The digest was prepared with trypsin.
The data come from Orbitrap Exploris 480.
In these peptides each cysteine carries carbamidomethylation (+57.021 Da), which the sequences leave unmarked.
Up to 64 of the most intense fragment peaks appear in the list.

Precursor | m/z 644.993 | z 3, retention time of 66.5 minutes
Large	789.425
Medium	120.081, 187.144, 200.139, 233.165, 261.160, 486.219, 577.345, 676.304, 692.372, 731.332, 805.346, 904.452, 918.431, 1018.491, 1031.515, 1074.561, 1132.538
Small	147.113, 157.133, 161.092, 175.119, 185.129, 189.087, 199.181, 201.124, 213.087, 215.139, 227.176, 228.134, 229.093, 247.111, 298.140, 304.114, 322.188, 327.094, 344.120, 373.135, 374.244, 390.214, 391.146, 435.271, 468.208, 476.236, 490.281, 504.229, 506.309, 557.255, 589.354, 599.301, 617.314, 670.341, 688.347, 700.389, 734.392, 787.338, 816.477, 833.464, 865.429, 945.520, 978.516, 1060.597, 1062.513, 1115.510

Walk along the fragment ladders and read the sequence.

Precursor m/z 644.993 at 3+ works out to 1931.957 Da neutral mass.

y ions read from the C-terminal end; the starting point is water plus a proton (19.018):
y1 175.119: +156.101 = R
y2 322.188: +147.069 = F
y3 435.271: +113.083 = L/I
y4 506.309: +71.038 = A
y5 577.345: +71.036 = A
y6 692.372: +115.027 = D
y7 789.425: +97.053 = P
y8 904.452: +115.027 = D
y9 1018.491: +114.039 = N
y10 1132.538: +114.047 = N
From the last y ion up to MH+: 800.43 = a gap that this step does not resolve

The b ladder begins at 1.007 (a proton) and is read from the N-terminus:
b2 189.087: +188.080 = maybe G + M, or S + T; order not shown
b3 304.114: +115.027 = D
b4 391.146: +87.032 = S
b5 504.229: +113.083 = L/I
b6 617.314: +113.085 = L/I
b7 688.347: +71.033 = A

Across the two ladders, b 688.347 to the complement of y 1132.538: 113.09 = L/I

So far the sequence reads [gap 188.080]DSLLALNNDPDAALFR, with masses in place of the unread parts. Any L could be I.

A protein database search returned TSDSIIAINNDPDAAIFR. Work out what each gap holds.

- TS: calculated 188.080, observed 188.080
The whole peptide comes to 1931.959 Da, against 1931.957 measured.

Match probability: 99%
Peak annotations:
175.119 → y1
322.188 → y2
435.271 → y3
506.309 → y4
577.345 → y5
692.372 → y6
789.425 → y7
904.452 → y8
1018.491 → y9
1132.538 → y10
189.087 → b2
304.114 → b3
391.146 → b4
504.229 → b5
617.314 → b6
688.347 → b7
1115.510 → y10-17
373.135 → b4-18
486.219 → b5-18
599.301 → b6-18
670.341 → b7-18
161.092 → a2
476.236 → a5
157.133 → internal-IA-28
185.129 → internal-IA
199.181 → internal-II-28
200.139 → internal-IN-28
201.124 → internal-SI
213.087 → internal-DP
227.176 → internal-II
228.134 → internal-IN
229.093 → internal-NN
233.165 → internal-IF-28
261.160 → internal-IF
344.120 → internal-NND
120.081 → imm F